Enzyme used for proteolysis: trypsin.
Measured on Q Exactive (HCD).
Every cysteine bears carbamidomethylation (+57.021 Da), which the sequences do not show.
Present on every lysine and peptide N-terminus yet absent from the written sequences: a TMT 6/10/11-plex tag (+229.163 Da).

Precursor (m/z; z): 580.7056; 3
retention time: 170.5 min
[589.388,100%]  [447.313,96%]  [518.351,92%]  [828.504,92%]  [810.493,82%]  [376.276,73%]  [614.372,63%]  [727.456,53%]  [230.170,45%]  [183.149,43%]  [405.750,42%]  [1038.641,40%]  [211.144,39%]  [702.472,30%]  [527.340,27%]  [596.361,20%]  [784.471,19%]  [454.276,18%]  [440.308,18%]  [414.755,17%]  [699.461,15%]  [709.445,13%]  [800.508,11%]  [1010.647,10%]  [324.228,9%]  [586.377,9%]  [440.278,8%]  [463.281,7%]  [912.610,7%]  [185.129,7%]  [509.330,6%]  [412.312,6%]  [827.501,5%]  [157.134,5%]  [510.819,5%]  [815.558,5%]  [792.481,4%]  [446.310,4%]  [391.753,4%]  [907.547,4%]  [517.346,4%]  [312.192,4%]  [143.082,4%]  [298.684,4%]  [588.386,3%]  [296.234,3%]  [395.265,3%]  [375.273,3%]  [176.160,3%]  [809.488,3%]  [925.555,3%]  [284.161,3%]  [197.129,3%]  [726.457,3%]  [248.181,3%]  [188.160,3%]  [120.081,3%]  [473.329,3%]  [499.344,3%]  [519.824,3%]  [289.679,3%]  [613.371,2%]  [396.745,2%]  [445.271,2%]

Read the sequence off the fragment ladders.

The precursor at m/z 580.7056, charge 3+, has a neutral mass of 1739.095 Da.

y ladder, starting at 19.018 for water plus a proton, read from the C-terminus:
y1 376.276: +357.258 = K(+229.16)
y2 447.313: +71.037 = A
y3 518.351: +71.038 = A
y4 589.388: +71.037 = A
y5 702.472: +113.084 = L/I
y6 815.558: +113.086 = L/I
y7 912.610: +97.052 = P
From the last y ion to the intact peptide (MH+): 827.49 = a stretch of undetermined residues

b series, N-terminal end first, starting from the mass of a proton (1.007):
b2 440.308: +439.301 = a mass that would fit L/I + P, after taking off the terminal +229.16
b3 527.340: +87.032 = S
b4 614.372: +87.032 = S
b5 727.456: +113.084 = L/I
b6 828.504: +101.048 = T
b7 925.555: +97.051 = P
b8 1038.641: +113.086 = L/I

Combined: <gap 439.301>SSLTPLLAAAK. These steps give only the mass of each gap. Any L could be I.

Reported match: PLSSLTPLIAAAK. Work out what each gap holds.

439.301 = [+229.1629]-PL (calculated 439.300)
Whole peptide: calculated 1739.096 Da, measured 1739.095.

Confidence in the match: near certain
Fragment annotation: 589.388 -> y4 | 447.313 -> y2 | 518.351 -> y3 | 828.504 -> b6 | 810.493 -> b6-H2O | 376.276 -> y1 | 614.372 -> b4 | 727.456 -> b5 | 230.170 -> whole tag | 183.149 -> internal PL-CO | 1038.641 -> b8 | 211.144 -> internal PL | 702.472 -> y5 | 527.340 -> b3 | 596.361 -> b4-H2O | 440.308 -> b2 | 699.461 -> a5 | 709.445 -> b5-H2O | 800.508 -> a6 | 1010.647 -> a8 | 324.228 -> internal PLI | 586.377 -> a4 | 912.610 -> y7 | 185.129 -> internal IA | 509.330 -> b3-H2O | 412.312 -> a2 | 157.134 -> internal IA-CO | 815.558 -> y6 | 907.547 -> b7-H2O | 312.192 -> internal LTP | 143.082 -> internal AA | 395.265 -> internal PLIA | 925.555 -> b7 | 499.344 -> a3